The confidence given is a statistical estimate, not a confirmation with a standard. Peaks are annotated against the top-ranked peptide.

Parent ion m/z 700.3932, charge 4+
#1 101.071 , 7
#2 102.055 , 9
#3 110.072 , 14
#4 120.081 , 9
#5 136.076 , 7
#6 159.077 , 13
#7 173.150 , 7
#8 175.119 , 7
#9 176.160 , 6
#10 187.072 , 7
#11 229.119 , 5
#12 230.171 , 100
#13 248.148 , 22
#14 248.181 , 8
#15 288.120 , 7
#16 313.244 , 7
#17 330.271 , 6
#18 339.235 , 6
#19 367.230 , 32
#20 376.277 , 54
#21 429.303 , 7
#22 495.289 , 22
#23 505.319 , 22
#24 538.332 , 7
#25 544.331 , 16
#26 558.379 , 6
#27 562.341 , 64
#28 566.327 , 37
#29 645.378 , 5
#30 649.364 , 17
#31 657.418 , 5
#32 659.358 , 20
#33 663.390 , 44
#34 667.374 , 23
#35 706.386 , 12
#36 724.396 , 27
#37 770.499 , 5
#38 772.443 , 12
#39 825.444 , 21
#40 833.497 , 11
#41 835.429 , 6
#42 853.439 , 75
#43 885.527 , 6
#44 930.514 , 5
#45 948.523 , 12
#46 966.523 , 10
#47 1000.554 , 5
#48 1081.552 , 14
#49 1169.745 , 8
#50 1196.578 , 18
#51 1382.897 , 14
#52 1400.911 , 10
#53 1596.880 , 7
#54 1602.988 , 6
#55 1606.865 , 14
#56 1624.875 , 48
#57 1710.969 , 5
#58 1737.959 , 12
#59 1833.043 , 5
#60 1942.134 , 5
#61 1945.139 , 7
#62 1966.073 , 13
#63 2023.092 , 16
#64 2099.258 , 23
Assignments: 376.28: y1+ +K[TMT6plex], 505.32: y2+ +E, 562.34: y3+ +G, 663.39: y4+ +T, 833.50: y6+ +GL, 948.52: y7+ +D, 1602.99: y11+, 1833.04: y13+ +DD, 367.23: b1+ +[TMT6plex]-H, 495.29: b2+ +Q, 248.15: b2++, 566.33: b3+ +A, 667.37: b4+ +T, 724.40: b5+ +G, 853.44: b6+ +E, 966.52: b7+ +L, 1081.55: b8+ +D, 1196.58: b9+ +D, 1624.88: b11+ +AK[TMT6plex], 1737.96: b12+ +I, 1966.07: b14+ +ID, 2023.09: b15+ +G, 544.33: y3-H2O+, 645.38: y4-H2O+, 930.51: y7-H2O+, 649.36: b4-H2O+, 706.39: b5-H2O+, 835.43: b6-H2O+, 1606.87: b11-H2O+, 339.24: a1+, 538.33: a3+, 825.44: a6+, 1596.88: a11+, 159.08: internal-TG, 187.07: internal-GE, 229.12: internal-LD, 288.12: internal-TGE, 429.30: internal-AK[TMT6plex], 657.42: internal-DAK[TMT6plex]I, 659.36: internal-DDAK[TMT6plex], 101.07: Imm-Q, 102.06: Imm-E, 110.07: Imm-H, 230.17: cleaved tag
Sequence: [TMT6plex]-HQATGELDDAK[TMT6plex]IIDGLTGEK[TMT6plex] (confidence 0.99)
Mods: a TMT 6/10/11-plex tag on the N-terminus, a TMT 6/10/11-plex tag on K11 and a TMT 6/10/11-plex tag on K20; Chemical formula: C113[13C]12H207N28[15N]3O40; Calculated monoisotopic mass: 2797.5430 Da; Mass error: +0.2 ppm; Source protein: von Willebrand factor A domain-containing protein 8 (VWA8, A3KMH1); Organism: Homo sapiens; Precursor neutral mass: 2797.544 Da; Residues whose order the peaks leave open: A10-K11

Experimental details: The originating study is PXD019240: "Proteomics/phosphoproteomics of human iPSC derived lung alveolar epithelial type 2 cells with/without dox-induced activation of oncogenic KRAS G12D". The origin of the sample is Homo sapiens. Sample details: strain: iPSC line with NKX2-1 GFP and SFTPC tdTomato reporters; material: iPSC-derived alveolar epithelial type 2 cells; genotype: doxycycline-inducible KRAS G12D in AAVS1; extract: whole proteome; tmt mix: doxycycline vs vehicle. Protease used: trypsin. The measurements were made on Q Exactive HF-X. Fragment m/z values are singly charged equivalents where a charge could be assigned, and as recorded otherwise.